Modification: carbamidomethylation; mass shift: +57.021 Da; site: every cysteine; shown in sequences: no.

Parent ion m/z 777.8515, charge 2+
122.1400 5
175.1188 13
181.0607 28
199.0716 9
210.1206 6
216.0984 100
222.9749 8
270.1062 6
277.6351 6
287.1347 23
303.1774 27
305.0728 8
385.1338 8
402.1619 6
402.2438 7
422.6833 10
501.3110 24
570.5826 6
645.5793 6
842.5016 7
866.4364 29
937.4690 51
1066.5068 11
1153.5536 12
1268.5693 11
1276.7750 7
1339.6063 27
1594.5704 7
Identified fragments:
* 175.1188 = y1
* 199.0716 = b2-NH3
* 216.0984 = b2
* 270.1062 = b3-NH3
* 287.1347 = b3
* 303.1774 = y3
* 385.1338 = b4-NH3
* 402.1619 = b4
* 402.2438 = y4
* 501.3110 = y5
* 866.4364 = y8
* 937.4690 = y9
* 1066.5068 = y10
* 1153.5536 = y11
* 1268.5693 = y12
* 1339.6063 = y13
Sequences that fit:
* SQADSEASYDVVGAR | very strong, 99%
Molecular formula: C63H99N19O27
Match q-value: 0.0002
Observed mass: 1553.688 Da
Order taken from the database: S1-Q2, S8-D10, G13-A14

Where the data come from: Taxon: Verticillium dahliae JR2. Experimental condition: strain: JR2; material: mycelium; medium: potato dextrose medium; time: 5 days growth; extract: GFP-Trap pull-down eluate. The digestion used trypsin. For these measurements the instrument was Q Exactive HF. Note that fragments of known charge are reported as if singly charged.